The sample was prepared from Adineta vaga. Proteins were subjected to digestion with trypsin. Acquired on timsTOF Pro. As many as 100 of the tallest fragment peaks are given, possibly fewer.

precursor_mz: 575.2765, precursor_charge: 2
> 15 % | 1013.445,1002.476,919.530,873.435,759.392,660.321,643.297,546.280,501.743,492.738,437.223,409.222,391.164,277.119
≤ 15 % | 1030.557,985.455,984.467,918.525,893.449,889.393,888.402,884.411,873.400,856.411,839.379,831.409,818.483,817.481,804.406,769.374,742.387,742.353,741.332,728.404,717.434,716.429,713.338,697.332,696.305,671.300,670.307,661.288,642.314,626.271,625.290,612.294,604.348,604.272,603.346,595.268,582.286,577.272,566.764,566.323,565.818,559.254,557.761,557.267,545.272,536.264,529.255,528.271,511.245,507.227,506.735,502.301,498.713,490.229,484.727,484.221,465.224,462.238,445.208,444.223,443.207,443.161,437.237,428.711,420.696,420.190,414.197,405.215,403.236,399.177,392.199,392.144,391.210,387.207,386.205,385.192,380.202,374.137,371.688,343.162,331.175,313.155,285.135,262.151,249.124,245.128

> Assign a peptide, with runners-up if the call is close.
FENVNHFSR, 0.99

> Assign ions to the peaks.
{"y2": 262.151, "y3": 409.222, "y4": 546.280, "y5": 660.321, "y6": 759.392, "y6++": 380.202, "y7": 873.435, "y7++": 437.223, "y8": 1002.476, "y8++": 501.743, "b2": 277.119, "b3": 391.164, "b4": 490.229, "b5": 604.272, "b6": 741.332, "b7": 888.402, "y2-NH3": 245.128, "y3-H2O": 391.210, "y3-NH3": 392.199, "y4-H2O": 528.271, "y4-NH3": 529.255, "y5-H2O": 642.314, "y5-NH3": 643.297, "y6-NH3++": 371.688, "y7-NH3": 856.411, "y7-NH3++": 428.711, "y8-H2O": 984.467, "y8-NH3": 985.455, "y8-H2O++": 492.738, "b3-NH3": 374.137, "a2": 249.124, "a4": 462.238, "a6": 713.338, "p-NH3++": 566.764, "internal HF": 285.135, "internal ENV": 343.162, "internal NHF": 399.177, "internal NVNH": 465.224}
Likely co-fragmented peptide: TQTTITVQGAK, 2+, precursor 574.32. Ions: y5 502.301, y6 603.346, y7 716.429, y8 817.481, y9 918.525